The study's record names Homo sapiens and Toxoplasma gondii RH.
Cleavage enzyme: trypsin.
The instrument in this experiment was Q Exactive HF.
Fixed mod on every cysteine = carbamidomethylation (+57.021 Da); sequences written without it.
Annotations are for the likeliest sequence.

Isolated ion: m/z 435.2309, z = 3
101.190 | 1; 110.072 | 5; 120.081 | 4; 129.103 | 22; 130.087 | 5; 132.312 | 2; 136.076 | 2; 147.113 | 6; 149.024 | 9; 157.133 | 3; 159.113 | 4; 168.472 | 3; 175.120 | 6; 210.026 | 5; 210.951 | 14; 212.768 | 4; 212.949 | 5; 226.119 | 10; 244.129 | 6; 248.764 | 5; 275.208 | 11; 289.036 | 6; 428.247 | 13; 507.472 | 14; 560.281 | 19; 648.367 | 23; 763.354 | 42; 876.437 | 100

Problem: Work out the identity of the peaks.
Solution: {"147.113": "y1", "275.208": "y2", "763.354": "y6", "876.437": "y7", "560.281": "y9²⁺", "428.247": "b4", "129.103": "y1-H2O", "130.087": "y1-NH3", "244.129": "y4-H2O²⁺", "157.133": "a2"}

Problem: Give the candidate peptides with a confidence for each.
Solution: LADKIEEDDKK - 99%

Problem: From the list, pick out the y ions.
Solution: y1, y2, y6, y7 and y9.

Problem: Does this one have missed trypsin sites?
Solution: After K4 and K10; 2 in total.

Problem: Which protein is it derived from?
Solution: Chaperonin protein BiP (BN1205_095730, A0A0F7V8D8, Toxoplasma gondii), residues 589 to 599.